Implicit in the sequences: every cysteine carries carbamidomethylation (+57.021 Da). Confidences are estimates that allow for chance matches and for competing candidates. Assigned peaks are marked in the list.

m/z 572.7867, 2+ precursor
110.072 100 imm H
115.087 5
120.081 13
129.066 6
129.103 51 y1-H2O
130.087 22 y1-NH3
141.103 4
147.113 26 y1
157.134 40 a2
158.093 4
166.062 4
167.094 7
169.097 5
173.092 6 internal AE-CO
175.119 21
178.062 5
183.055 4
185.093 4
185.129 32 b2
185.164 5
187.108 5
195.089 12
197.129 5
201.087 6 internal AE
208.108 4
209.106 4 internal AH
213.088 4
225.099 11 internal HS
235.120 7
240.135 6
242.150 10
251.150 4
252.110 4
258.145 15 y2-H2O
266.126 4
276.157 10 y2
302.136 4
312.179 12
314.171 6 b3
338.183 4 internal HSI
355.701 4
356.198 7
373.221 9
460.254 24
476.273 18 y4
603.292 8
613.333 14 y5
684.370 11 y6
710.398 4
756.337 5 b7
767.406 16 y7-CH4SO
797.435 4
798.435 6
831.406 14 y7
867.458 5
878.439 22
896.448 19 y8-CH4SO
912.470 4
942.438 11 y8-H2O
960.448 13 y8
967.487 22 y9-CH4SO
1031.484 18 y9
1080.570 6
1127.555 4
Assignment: LAEM(ox)AHSIEK
Reliability: 99%
PTMs: oxidation on M4 | Precursor error: -0.5 ppm | Explained intensity: 64% | Bonds covered: 9 of 9 | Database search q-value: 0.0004 | Neutral mass: 1143.559 Da

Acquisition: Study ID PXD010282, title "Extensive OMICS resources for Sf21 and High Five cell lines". The study's record names Spodoptera frugiperda and Trichoplusia ni. Recorded for this sample: strain: Sf21; material: cells; extract: tryptic peptides, high pH reversed-phase prefractionated; method: MaxQuant Andromeda peak list, HCD FTMS. The peptides come from proteins digested with trypsin. Peaks come from MaxQuant's processed lists, in which most multiply charged fragments are given as 1+.